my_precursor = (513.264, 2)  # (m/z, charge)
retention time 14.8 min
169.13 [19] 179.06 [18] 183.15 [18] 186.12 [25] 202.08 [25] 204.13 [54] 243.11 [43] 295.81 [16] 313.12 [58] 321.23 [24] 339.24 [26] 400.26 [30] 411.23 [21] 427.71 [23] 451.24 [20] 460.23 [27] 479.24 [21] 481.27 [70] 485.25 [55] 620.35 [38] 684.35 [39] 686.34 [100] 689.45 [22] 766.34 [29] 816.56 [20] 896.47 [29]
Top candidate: AGNVHM(ox)PVGK
Reliability: near certain
Modified residues: oxidation on M6; Chemical formula: C43H72N14O13S; Calculated mass: 1024.5124 Da; Matched intensity: 39%; Cleavages seen: 5 of 9; Protein: Large ribosomal subunit protein uL1 (rplA, O67759); Location: 172-181; Organism: Aquifex aeolicus; Order taken from the database: A1-N3, P7-V8, G9-K10
Peak labels:
186.12 → y2-H2O
204.13 → y2
243.11 → b3
400.26 → y4
451.24 → a5
479.24 → b5
481.27 → prec-CH4SO++
620.35 → y6-CH4SO
684.35 → y6

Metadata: The sample comes from Aquifex aeolicus. Protease used: trypsin. Acquisition: HCD on Q Exactive.